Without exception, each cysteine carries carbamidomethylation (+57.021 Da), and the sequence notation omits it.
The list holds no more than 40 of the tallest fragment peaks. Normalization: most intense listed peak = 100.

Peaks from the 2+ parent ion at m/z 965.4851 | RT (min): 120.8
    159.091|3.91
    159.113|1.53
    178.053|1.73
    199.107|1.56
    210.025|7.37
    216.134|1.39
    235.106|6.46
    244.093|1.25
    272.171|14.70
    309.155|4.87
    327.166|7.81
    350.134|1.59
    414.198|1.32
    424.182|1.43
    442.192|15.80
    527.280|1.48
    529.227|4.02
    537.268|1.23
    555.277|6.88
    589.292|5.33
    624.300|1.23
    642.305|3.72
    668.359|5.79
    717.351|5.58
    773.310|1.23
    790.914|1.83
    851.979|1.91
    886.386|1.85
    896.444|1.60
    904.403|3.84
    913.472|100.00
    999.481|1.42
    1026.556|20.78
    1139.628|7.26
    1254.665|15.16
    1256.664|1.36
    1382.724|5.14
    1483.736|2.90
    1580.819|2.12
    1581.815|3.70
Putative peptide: DFSPTQDLLPVQSTEPR
Assignment confidence: 0.99
Also possible: none
Mods: none
Elemental formula: C84H132N22O30
Theoretical neutral mass: 1928.9480 Da
Precursor error: +4.0 ppm
Share of listed intensity explained: 86%
Bonds covered: 8 of 16
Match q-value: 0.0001
Order not shown by the fragments: D1-S3, P4-T5, D7-L8, P10-V11, S13-E15, P16-R17
Explained peaks:
    159.091|3.91 [?]
    159.113|1.53 [?]
    178.053|1.73 [?]
    199.107|1.56 [int PT]
    210.025|7.37 [?]
    216.134|1.39 [?]
    235.106|6.46 [a2]
    244.093|1.25 [int QD]
    272.171|14.70 [y2]
    309.155|4.87 [int PTQ-H2O]
    327.166|7.81 [int PTQ]
    350.134|1.59 [b3]
    414.198|1.32 [int SPTQ]
    424.182|1.43 [?]
    442.192|15.80 [int PTQD]
    527.280|1.48 [?]
    529.227|4.02 [?]
    537.268|1.23 [?]
    555.277|6.88 [int PTQDL]
    589.292|5.33 [y5]
    624.300|1.23 [?]
    642.305|3.72 [int PVQSTE]
    668.359|5.79 [int PTQDLL]
    717.351|5.58 [y6]
    773.310|1.23 [b7-H2O]
    790.914|1.83 [y14^2]
    851.979|1.91 [?]
    886.386|1.85 [b8-H2O]
    896.444|1.60 [y8-NH3]
    904.403|3.84 [b8]
    913.472|100.00 [y8]
    999.481|1.42 [b9-H2O]
    1026.556|20.78 [y9]
    1139.628|7.26 [?]
    1254.665|15.16 [y11]
    1256.664|1.36 [?]
    1382.724|5.14 [y12]
    1483.736|2.90 [?]
    1580.819|2.12 [y14]
    1581.815|3.70 [y14+i]

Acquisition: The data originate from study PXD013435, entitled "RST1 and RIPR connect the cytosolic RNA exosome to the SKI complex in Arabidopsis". Origin (species): Arabidopsis thaliana. Co-immunoprecipitation proteomics in Arabidopsis flower buds to identify partners of the cytosolic RNA exosome. GFP-tagged RST1, RIPR, RRP41, RRP45B/CER7 and RRP45A were used as baits, compared with control IPs (wild type or free GFP with anti-GFP antibodies, and anti-HA IPs). Enzymatic digestion was performed using trypsin. Instrument of acquisition: Q Exactive.